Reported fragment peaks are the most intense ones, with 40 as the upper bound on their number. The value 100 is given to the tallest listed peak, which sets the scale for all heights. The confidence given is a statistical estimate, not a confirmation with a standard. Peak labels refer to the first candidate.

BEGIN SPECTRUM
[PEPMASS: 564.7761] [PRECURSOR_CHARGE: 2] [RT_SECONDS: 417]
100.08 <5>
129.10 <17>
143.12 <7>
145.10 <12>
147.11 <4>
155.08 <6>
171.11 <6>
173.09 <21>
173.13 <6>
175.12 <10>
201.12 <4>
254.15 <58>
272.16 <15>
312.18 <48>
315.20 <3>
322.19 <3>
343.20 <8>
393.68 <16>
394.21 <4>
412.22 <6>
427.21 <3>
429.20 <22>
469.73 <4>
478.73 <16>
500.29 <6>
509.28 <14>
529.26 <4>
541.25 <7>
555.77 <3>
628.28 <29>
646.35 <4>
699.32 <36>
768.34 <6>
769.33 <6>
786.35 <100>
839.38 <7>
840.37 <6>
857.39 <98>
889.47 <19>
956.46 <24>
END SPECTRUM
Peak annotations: y1 = 175.12, y2 = 312.18, y3 = 427.21, y4 = 541.25, y5 = 628.28, y6 = 699.32, y7 = 786.35, y7^2 = 393.68, y8 = 857.39, y8^2 = 429.20, y9 = 956.46, y9^2 = 478.73, y10^2 = 529.26, b2 = 173.09, b3 = 272.16, b4 = 343.20, y7-18 = 768.34, y7-17 = 769.33, y8-18 = 839.38, y8-17 = 840.37, y9-18^2 = 469.73, b2-18 = 155.08, b3-18 = 254.15, b5-18 = 412.22, a2 = 145.10, a4 = 315.20, parent-18^2 = 555.77, VA-28 internal = 143.12, VA internal = 171.11, TV-28 internal = 173.13, TV internal = 201.12
Top hit: ATVASASNDHR, near certain
Molecular formula: C44H73N17O18; Theoretical neutral mass: 1127.5319 Da; Intensity explained: 89%; Bond coverage: 10 of 10; Species: Nitratidesulfovibrio vulgaris

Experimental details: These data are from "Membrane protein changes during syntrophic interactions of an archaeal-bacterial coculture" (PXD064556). Species in the dataset: Nitratidesulfovibrio vulgaris str. Hildenborough and Methanococcus maripaludis S2. Experimental condition: material: whole cells; medium: CCMA medium, anaerobic, 37 °C; time: stationary phase. The digesting enzyme was trypsin. Instrument: Orbitrap Exploris 480; fragmentation: HCD.